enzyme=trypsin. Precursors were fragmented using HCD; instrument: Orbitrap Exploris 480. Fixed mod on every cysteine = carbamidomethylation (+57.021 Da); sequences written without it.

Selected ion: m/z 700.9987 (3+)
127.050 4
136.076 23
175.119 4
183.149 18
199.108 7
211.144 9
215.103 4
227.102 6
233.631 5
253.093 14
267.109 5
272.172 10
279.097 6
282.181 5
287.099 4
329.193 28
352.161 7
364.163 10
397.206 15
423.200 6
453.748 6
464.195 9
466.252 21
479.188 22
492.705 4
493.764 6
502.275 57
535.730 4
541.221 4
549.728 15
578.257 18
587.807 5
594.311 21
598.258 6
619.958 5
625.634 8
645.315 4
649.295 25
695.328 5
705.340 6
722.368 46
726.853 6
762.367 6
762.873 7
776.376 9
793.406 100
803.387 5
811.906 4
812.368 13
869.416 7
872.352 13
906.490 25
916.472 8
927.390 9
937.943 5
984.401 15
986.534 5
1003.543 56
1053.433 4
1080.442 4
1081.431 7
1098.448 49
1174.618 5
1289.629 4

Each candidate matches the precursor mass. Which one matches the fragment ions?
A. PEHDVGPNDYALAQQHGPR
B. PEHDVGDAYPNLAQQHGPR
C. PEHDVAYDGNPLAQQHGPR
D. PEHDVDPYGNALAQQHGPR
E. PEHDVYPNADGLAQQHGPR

The answer is PEHDVAYDGNPLAQQHGPR, option C.

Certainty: secure
Fragment annotation: y1+ +R = 175.119, y2+ +P = 272.172, y3+ +G = 329.193, y4+ +H = 466.252, y4++ = 233.631, y5+ +Q = 594.311, y6+ +Q = 722.368, y7+ +A = 793.406, y7++ = 397.206, y8+ +L = 906.490, y8++ = 453.748, y9+ +P = 1003.543, y9++ = 502.275, y11+ +GN = 1174.618, y11++ = 587.807, y12+ +D = 1289.629, y12++ = 645.315, y13++ +Y = 726.853, y14++ +A = 762.367, y15++ +V = 811.906, y16++ +D = 869.416, y17++ +H = 937.943, y17+++ = 625.634, b2+ +PE = 227.102, b3+ +H = 364.163, b4+ +D = 479.188, b5+ +V = 578.257, b6+ +A = 649.295, b8+ +YD = 927.390, b8++ = 464.195, b9+ +G = 984.401, b9++ = 492.705, b10+ +N = 1098.448, b10++ = 549.728, b11++ +P = 598.258, y6-NH3+ = 705.340, y7-NH3+ = 776.376, y9-NH3++ = 493.764, y15-NH3++ = 803.387, b10-H2O+ = 1080.442, b10-NH3+ = 1081.431, a2+ = 199.108, prec-NH3+++ = 695.328, internal PL-CO = 183.149, internal PL = 211.144, internal DV = 215.103, internal HD = 253.093, internal EH = 267.109, internal YD = 279.097, internal PLA = 282.181, internal DGN = 287.099, internal HDV = 352.161, internal HDVA = 423.200, imm Y = 136.076, y14++ isotope = 762.873